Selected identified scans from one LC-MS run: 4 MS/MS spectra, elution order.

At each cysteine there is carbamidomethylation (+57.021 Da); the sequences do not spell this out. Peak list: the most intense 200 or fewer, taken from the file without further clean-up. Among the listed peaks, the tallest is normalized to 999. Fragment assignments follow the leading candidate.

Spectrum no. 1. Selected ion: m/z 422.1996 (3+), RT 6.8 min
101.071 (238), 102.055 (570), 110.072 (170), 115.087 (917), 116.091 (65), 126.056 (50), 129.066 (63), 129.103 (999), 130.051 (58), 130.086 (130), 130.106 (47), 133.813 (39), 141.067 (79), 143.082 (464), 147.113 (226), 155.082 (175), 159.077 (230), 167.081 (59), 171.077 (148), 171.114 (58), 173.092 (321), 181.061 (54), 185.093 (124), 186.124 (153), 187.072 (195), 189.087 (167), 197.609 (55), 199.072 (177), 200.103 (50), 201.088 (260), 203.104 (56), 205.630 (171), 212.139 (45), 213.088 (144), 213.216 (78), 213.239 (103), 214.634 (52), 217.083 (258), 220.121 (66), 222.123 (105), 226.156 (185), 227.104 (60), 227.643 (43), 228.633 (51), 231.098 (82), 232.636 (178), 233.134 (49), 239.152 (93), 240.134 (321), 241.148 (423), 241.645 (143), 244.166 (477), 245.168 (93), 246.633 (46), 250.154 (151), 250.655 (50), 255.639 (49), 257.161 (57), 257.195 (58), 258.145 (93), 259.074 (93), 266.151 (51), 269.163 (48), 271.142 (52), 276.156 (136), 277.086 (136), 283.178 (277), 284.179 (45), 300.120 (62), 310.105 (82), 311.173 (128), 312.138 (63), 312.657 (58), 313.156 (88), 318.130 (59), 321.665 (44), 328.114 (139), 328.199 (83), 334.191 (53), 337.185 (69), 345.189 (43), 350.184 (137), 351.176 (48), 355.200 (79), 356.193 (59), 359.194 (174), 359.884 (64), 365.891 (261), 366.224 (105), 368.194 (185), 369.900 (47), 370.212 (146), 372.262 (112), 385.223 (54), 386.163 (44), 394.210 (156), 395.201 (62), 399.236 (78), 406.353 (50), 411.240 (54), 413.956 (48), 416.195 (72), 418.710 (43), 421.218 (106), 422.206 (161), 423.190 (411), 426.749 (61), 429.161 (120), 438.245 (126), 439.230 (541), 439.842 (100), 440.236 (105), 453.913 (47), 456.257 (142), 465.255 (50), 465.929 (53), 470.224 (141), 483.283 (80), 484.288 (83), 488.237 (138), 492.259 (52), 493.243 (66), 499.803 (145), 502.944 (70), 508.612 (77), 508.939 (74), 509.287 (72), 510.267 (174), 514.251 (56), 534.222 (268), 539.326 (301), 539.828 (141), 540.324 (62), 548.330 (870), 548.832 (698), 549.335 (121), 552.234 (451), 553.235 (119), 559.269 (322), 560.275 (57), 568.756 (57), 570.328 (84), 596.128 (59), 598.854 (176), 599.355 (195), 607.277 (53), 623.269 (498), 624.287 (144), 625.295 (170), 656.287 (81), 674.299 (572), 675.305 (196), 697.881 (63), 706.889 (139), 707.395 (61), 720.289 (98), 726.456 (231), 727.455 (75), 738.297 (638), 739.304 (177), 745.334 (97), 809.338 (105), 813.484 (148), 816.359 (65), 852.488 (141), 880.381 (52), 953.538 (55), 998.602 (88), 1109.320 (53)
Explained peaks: y1 (147.113) | y2 (276.156) | y4 (552.234) | y5 (623.269) | y5²⁺ (312.138) | y6 (738.297) | y7 (809.338) | y8 (880.381) | b2 (257.161) | b3 (385.223) | b4 (456.257) | b4²⁺ (228.633) | b6²⁺ (321.665) | y1-H2O (129.103) | y1-NH3 (130.086) | y2-H2O (258.145) | y3-CH4SO (359.194) | y4-CH4SO (488.237) | y4-H2O (534.222) | y5-CH4SO (559.269) | y6-CH4SO (674.299) | y6-H2O (720.289) | y7-CH4SO (745.334) | b2-H2O (239.152) | b2-NH3 (240.134) | b3-NH3 (368.194) | b4-H2O (438.245) | b4-NH3 (439.230) | b4-NH3²⁺ (220.121) | b5-H2O (509.287) | b5-NH3 (510.267) | b5-NH3²⁺ (255.639) | b6-NH3 (625.295) | b6-H2O²⁺ (312.657) | a1 (101.071) | precursor-H2O³⁺ (416.195) | internal QAA (271.142) | internal KQA (328.199) | internal KQAA (399.236) | imm E (102.055) | y1-H2O 13C (130.106) | b4-NH3 13C (440.236) | y4 13C (553.235) | y5-CH4SO 13C (560.275) | y6-CH4SO 13C (675.305) | y6 13C (739.304)
Proposed peptide: QKQAADAEM[Oxidation]EK (prob. 99%)
Elemental formula: C50H85N15O21S
Precursor error: +0.4 ppm
Explained intensity: 36%
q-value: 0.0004
Protein: Plectin (PLEC, Q15149)
Position in protein: 2296-2306
Order not shown by the fragments: Q1-K2, E8-M9

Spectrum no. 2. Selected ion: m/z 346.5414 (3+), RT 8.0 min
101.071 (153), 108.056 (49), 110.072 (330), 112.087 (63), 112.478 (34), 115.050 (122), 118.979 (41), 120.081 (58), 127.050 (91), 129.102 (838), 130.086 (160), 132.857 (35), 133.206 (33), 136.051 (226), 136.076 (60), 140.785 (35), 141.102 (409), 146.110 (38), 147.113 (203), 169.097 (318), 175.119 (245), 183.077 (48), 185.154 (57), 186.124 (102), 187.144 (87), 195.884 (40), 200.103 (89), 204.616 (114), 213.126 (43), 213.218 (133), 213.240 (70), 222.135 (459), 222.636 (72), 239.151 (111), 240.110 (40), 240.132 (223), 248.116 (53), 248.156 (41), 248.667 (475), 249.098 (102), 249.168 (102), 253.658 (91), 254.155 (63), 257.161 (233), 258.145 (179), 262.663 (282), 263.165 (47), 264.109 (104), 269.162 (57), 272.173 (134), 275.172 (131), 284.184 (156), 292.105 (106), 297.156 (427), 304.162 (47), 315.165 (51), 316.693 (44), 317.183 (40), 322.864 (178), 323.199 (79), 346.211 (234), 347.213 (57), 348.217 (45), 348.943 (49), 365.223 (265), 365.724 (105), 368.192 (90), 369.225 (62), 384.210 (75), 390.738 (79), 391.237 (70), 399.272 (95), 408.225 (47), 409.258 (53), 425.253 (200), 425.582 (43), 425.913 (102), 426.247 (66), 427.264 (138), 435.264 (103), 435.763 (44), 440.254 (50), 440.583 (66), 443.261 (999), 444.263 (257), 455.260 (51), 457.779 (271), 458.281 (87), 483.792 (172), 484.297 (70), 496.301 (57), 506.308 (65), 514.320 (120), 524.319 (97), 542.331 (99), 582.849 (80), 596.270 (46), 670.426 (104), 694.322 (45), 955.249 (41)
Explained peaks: y1 (147.113) | y2 (275.172) | y4 (443.261) | y4²⁺ (222.135) | y5 (542.331) | y6 (670.426) | y8²⁺ (435.264) | y9²⁺ (483.792) | y9³⁺ (322.864) | b2 (169.097) | b3 (240.132) | b4 (368.192) | y1-H2O (129.102) | y1-NH3 (130.086) | y2-H2O (257.161) | y2-NH3 (258.145) | y4-H2O (425.253) | a2 (141.102) | internal PAQ (297.156) | internal AQKV (427.264) | internal PAQKV (524.319) | imm Q (101.071) | y4²⁺ 13C (222.636) | y9³⁺ 13C (323.199) | y8²⁺ 13C (435.763) | y4 13C (444.263) | y9²⁺ 13C (484.297)
Proposed peptide: APAQKVPAQK (prob. 99%)
Elemental formula: C46H80N14O13
Precursor error: -0.5 ppm
Explained intensity: 49%
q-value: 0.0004
Protein: Large ribosomal subunit protein eL14 (RPL14, P50914)
Position in protein: 173-182
Order not shown by the fragments: P7-A8

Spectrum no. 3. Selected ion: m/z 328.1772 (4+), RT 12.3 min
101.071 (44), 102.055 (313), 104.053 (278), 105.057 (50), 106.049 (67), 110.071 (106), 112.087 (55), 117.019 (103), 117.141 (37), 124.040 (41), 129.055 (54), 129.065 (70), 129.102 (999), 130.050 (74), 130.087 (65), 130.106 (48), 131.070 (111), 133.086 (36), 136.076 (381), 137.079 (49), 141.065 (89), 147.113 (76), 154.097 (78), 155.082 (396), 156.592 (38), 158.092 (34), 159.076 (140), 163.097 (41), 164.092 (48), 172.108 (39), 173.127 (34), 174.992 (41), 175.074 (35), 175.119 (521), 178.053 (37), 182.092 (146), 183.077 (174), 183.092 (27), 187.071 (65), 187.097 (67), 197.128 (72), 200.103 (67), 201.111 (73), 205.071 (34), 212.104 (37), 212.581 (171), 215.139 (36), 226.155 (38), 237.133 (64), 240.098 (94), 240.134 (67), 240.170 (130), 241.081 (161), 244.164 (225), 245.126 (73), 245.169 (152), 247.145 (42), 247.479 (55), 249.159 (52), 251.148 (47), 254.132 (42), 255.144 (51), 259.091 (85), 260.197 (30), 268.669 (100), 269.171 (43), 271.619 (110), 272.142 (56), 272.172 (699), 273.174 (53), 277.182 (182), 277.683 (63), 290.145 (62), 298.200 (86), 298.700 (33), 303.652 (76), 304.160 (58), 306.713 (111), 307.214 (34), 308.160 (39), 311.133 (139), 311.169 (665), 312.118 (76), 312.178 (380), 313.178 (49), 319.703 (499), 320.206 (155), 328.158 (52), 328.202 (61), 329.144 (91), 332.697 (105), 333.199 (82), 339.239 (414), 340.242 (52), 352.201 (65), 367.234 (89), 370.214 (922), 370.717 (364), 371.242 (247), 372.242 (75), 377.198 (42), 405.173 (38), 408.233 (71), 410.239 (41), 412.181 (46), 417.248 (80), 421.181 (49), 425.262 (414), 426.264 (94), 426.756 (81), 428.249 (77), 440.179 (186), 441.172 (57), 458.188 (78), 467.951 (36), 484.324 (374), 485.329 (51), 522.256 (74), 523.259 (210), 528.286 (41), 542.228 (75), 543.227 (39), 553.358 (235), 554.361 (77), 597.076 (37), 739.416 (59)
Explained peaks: y1 (175.119) | y2 (312.178) | y2²⁺ (156.592) | y3 (425.262) | y4 (553.358) | y4²⁺ (277.182) | y6 (739.416) | y6²⁺ (370.214) | y6³⁺ (247.145) | y7²⁺ (426.756) | b2 (200.103) | b4 (458.188) | y1-NH3 (158.092) | y3-NH3 (408.233) | y4-NH3²⁺ (268.669) | y5-H2O²⁺ (332.697) | b2-H2O (182.092) | b2-NH3 (183.077) | b3-H2O (311.133) | b3-NH3 (312.118) | b4-H2O (440.179) | a1 (101.071) | a2 (172.108) | internal IGEK (428.249) | imm E (102.055) | imm H (110.071) | imm R-NH3 (112.087) | y4-NH3²⁺ 13C (269.171) | y4²⁺ 13C (277.683) | y2 13C (313.178) | y5-H2O²⁺ 13C (333.199) | y6²⁺ 13C (370.717) | y3 13C (426.264) | y4 13C (554.361)
Proposed peptide: QAEEIGEKLHR (prob. 99%)
Elemental formula: C55H92N18O19
Precursor error: +0.8 ppm
Explained intensity: 34%
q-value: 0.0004
Protein: Plectin (PLEC, Q15149)
Position in protein: 2546-2556
Order not shown by the fragments: Q1-A2, G6-E7

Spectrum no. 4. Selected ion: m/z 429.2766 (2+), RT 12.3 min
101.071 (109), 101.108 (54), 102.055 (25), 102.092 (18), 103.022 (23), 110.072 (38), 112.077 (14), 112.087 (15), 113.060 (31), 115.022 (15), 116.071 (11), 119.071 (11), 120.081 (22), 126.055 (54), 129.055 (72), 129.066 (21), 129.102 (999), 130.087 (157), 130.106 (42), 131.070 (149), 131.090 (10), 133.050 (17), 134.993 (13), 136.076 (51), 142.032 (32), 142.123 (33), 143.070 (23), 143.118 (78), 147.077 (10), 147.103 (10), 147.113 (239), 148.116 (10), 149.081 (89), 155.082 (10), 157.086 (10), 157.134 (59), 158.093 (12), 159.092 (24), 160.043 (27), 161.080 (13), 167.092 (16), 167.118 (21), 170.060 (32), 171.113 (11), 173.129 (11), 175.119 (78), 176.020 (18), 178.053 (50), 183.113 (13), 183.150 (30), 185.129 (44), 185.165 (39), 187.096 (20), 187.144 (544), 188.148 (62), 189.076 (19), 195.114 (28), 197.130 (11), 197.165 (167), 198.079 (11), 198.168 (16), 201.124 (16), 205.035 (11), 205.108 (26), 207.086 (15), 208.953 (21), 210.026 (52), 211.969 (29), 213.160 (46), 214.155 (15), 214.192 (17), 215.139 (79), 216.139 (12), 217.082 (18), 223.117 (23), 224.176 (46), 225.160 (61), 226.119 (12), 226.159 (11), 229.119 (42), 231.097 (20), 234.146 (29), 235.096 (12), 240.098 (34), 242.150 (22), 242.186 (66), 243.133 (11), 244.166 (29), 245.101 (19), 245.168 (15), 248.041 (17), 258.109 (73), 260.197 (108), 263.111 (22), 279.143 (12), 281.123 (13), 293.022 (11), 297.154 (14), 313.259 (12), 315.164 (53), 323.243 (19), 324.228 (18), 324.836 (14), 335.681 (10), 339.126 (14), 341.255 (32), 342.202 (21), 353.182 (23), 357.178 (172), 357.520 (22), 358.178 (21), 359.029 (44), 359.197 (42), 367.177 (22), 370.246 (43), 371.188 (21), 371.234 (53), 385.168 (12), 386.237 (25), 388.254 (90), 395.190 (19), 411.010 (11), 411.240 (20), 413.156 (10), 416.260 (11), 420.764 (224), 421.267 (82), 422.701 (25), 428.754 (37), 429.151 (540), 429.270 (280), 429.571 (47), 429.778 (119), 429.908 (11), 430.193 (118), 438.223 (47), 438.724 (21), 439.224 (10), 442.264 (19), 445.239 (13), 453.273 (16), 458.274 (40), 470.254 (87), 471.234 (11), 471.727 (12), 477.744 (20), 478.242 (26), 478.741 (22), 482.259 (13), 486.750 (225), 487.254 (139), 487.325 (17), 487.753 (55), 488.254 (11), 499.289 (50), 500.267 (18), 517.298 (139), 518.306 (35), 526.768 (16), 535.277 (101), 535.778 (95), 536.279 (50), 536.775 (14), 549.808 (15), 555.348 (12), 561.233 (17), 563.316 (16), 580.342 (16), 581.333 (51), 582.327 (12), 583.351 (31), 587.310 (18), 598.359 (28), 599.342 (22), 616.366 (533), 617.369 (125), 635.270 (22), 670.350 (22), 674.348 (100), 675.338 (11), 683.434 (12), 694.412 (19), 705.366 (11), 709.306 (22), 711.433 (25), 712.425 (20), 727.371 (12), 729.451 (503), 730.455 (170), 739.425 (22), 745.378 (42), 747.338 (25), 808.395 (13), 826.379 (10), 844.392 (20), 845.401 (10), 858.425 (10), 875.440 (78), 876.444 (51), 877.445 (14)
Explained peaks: y1 (147.113) | y2 (260.197) | y3 (388.254) | y4 (517.298) | y5 (616.366) | y6 (729.451) | b2 (242.186) | b3 (341.255) | b5 (598.359) | b6 (711.433) | y1-H2O (129.102) | y1-NH3 (130.087) | y3-H2O (370.246) | y4-H2O (499.289) | y4-NH3 (500.267) | y5-NH3 (599.342) | y6-NH3 (712.425) | b2-H2O (224.176) | b2-NH3 (225.160) | b3-H2O (323.243) | b3-NH3 (324.228) | b4-NH3 (453.273) | b5-H2O (580.342) | b5-NH3 (581.333) | b6-NH3 (694.412) | a1 (101.108) | a2 (214.192) | a3 (313.259) | precursor-NH3²⁺ (420.764) | internal LVE (342.202) | internal VEQ (357.178) | imm Q (101.071) | imm E (102.055) | y1-H2O 13C (130.106) | y1-NH3 13C (131.090) | y1 13C (148.116) | internal VEQ 13C (358.178) | precursor-NH3²⁺ 13C (421.267) | y4 13C (518.306) | y5 13C (617.369) | y6 13C (730.455)
Proposed peptide: KLVEQLK (prob. 99%)
Elemental formula: C39H72N10O11
Precursor error: +0.5 ppm
Explained intensity: 41%
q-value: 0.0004
Order not shown by the fragments: none

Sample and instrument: The sample derives from Homo sapiens. Sample details: treatment: control IgG immunoprecipitation; extract: immunoprecipitate. The protein sample was treated with trypsin for digestion. Peptides were fragmented with HCD and the spectra were recorded on LTQ Orbitrap Elite.